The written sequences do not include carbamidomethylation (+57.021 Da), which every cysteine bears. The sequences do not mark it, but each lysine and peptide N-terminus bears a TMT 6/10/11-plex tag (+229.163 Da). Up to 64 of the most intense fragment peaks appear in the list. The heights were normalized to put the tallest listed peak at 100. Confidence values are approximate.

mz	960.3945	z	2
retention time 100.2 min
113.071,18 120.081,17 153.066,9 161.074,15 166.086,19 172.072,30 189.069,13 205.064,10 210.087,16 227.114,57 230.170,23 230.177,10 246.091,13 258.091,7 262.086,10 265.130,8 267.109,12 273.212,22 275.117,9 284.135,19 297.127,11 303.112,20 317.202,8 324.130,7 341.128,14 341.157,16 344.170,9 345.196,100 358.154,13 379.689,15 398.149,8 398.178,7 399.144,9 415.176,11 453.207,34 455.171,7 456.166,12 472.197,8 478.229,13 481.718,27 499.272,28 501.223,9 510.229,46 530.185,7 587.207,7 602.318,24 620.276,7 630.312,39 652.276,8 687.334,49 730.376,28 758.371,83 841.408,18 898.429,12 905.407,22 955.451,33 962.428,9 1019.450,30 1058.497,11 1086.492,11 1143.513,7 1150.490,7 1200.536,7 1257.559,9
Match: DPGMGAM(ox)GGMGGGMGGGMF
Estimated probability: 99%
Modified residues: oxidation on M7
Precursor mass error: +1.9 ppm
Bonds covered: 11 of 18
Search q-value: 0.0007
Order not fixed by the main ion series: P2-G3, G11-G17
Annotated peaks: 345.196 = b1, 758.371 = b6, 687.334 = b5, 630.312 = b4, 955.451 = b9-CH4SO, 1019.450 = b9, 172.072 = int(GGG), 730.376 = a6, 499.272 = b3, 602.318 = a4, 230.170 = tag ion, 905.407 = b7, 303.112 = int(GGMG), 166.086 = y1, 841.408 = b7-CH4SO, 120.081 = immonium F, 246.091 = int(GMG), 898.429 = b8-CH4SO, 297.127 = y2, 1086.492 = b10-CH4SO, 262.086 = int(M(ox)GG), 962.428 = b8, 1257.559 = b13-CH4SO, 317.202 = a1, 1143.513 = b11-CH4SO, 1200.536 = b12-CH4SO, 1150.490 = b10

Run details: Biological source: Homo sapiens. Sample conditions: run type: fraction series; material: cells; fraction: 5. Digestion was done with trypsin. MS/MS on Q Exactive HF, fragmentation by HCD.